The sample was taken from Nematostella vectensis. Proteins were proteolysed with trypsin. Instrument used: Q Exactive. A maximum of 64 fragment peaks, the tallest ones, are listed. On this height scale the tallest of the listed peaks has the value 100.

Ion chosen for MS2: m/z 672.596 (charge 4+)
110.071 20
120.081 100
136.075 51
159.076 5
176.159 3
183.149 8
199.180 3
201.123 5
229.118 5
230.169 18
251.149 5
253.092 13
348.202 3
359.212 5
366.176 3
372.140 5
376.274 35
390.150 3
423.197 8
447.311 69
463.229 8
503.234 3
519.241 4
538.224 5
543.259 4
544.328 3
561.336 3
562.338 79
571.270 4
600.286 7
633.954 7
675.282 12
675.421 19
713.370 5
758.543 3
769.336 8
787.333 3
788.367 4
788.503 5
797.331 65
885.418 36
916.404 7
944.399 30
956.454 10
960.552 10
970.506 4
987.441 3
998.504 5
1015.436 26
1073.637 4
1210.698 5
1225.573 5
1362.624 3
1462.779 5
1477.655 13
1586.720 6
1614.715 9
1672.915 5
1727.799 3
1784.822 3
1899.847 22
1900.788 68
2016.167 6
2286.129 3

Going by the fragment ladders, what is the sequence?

Neutral precursor mass: 2686.355 Da, from m/z 672.596 at charge 4+.

Starting from water plus a proton (19.018), the y series reads from the C-terminus:
y1 376.274: +357.256 = K(+229.16)
y2 447.311: +71.037 = A
y3 562.338: +115.027 = D
y4 675.421: +113.083 = L/I
y5 788.503: +113.082 = L/I
y7 960.552: +172.049 = a mass that would fit D + G
y8 1073.637: +113.085 = L/I
y9 1210.698: +137.061 = H
y11 1462.779: +252.081 = a mass that would fit D + H
y13 1672.915: +210.136 = a mass that would fit L/I + P
Between the last y ion and the whole peptide (MH+): 1014.45 = an unread stretch

Stepping through the b ions from the N-terminus, beginning from a proton (1.007):
b1 359.212: +358.205 = E with the terminal +229.16
b2 519.241: +160.029 = C(+57.02)
b4 797.331: +278.090 = a mass that would fit D + Y, or F + M, or M + M(+15.99)
b5 944.399: +147.068 = F
b6 1015.436: +71.037 = A
b8 1225.573: +210.137 = a mass that would fit L/I + P
b9 1362.624: +137.051 = H
b10 1477.655: +115.031 = D
b11 1614.715: +137.060 = H
b12 1727.799: +113.084 = L/I
b13 1784.822: +57.023 = G
b14 1899.847: +115.025 = D

What the steps support is [+229.1629]-EC[+57.0215]{278.090}FA{210.137}HDHLGDLLDAK[+229.1629]; they leave the rest open. L is written for L/I.

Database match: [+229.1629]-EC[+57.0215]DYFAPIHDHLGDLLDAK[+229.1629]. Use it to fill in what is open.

DY accounts for the 278.090 gap (calc. 278.090).
PI accounts for the 210.137 gap (calc. 210.137).
Its calculated mass is 2686.347 Da, and the precursor gives 2686.355.

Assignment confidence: 99%
What each peak is:
- 376.274: y1
- 447.311: y2
- 562.338: y3
- 675.421: y4
- 788.503: y5
- 960.552: y7
- 1073.637: y8
- 1210.698: y9
- 1462.779: y11
- 1672.915: y13
- 359.212: b1
- 519.241: b2
- 797.331: b4
- 944.399: b5
- 1015.436: b6
- 1225.573: b8
- 1362.624: b9
- 1477.655: b10
- 1614.715: b11
- 1727.799: b12
- 1784.822: b13
- 1899.847: b14
- 633.954: b14^3+
- 544.328: y3-H2O
- 769.336: a4
- 916.404: a5
- 987.441: a6
- 1586.720: a11
- 201.123: int DL-CO
- 229.118: int DL
- 251.149: int IH
- 253.092: int HD
- 348.202: int PIH
- 366.176: int IHD
- 390.150: int HDH
- 423.197: int DHLG
- 463.229: int PIHD
- 503.234: int IHDH
- 600.286: int PIHDH
- 713.370: int PIHDHL
- 110.071: imm H
- 120.081: imm F
- 136.075: imm Y
- 230.169: whole tag